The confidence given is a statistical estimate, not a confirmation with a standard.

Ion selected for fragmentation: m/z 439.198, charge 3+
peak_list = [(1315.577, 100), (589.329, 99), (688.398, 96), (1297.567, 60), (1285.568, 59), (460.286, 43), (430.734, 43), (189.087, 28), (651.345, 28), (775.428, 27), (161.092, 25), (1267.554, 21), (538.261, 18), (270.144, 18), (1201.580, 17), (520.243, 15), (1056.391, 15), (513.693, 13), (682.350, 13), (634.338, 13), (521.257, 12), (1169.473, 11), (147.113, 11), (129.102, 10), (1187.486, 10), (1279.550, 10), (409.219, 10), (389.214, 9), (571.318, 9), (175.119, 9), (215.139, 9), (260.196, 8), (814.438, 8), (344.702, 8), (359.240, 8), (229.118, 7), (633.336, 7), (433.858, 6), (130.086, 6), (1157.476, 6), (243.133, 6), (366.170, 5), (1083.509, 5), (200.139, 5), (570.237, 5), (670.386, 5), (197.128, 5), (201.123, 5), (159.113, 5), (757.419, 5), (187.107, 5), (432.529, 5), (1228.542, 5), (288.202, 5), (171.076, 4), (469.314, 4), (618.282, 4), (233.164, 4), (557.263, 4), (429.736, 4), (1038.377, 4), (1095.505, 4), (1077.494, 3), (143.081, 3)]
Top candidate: SDQSRLDSELK + a calcium ion in place of two protons (+37.947 Da) (site open) (40%)
Marked peaks: [(129.102, "y1-H2O"), (130.086, "y1-NH3"), (147.113, "y1"), (260.196, "y2"), (557.263, "y9++"), (1038.377, "b9-H2O"), (1056.391, "b9"), (1095.505, "y9-H2O"), (1169.473, "b10"), (1228.542, "y10"), (1315.577, "prec")]

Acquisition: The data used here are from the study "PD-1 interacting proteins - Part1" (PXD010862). The sample is from Mus musculus. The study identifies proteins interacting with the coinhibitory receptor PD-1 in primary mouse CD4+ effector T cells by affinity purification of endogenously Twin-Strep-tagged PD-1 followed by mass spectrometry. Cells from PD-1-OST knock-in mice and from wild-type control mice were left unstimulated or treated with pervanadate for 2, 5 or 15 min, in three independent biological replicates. Sample conditions: material: CD4+ effector T cells; extract: Strep-Tactin affinity purification of PD-1 complexes. The proteins underwent trypsin digestion. Analysis was carried out on Orbitrap Fusion Lumos. The peak lists were processed by MaxQuant, which moves fragments of known charge to their 1+ m/z.